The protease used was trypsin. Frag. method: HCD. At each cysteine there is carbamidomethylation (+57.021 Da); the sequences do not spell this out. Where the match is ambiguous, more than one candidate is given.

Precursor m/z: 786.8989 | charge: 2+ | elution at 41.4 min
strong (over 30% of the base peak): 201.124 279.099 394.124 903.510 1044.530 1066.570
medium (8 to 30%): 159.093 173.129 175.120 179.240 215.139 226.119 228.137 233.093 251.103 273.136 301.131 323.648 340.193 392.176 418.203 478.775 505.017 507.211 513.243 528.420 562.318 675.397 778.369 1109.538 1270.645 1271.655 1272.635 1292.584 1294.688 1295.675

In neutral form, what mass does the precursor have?
1571.783 Da, i.e. (m/z − 1.00728) × 2.

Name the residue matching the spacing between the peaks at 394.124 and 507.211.
The step is 113.087; leucine or isoleucine (L/I) has residue mass 113.084 and matches it.

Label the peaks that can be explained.
562.318  y5
675.397  y6 +I
903.510  y8 +DI
1066.570  y9 +Y
1294.688  y11 +DI
279.099  b2 +YD
394.124  b3 +D
507.211  b4 +I
251.103  a2
778.369  p-NH3++
173.129  SI-CO internal
201.124  SI internal
215.139  IT internal

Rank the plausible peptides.
YDDIYDIITNSIK
Reliability: 99%
Alternative assignments: nothing close

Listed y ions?
y5, y6, y8, y9 and y11.

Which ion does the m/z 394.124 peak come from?
The annotation at m/z 394.124 is b3, which stands for the first 3 residues (YDD), charge 1+.

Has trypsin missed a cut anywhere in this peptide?
Count: 0.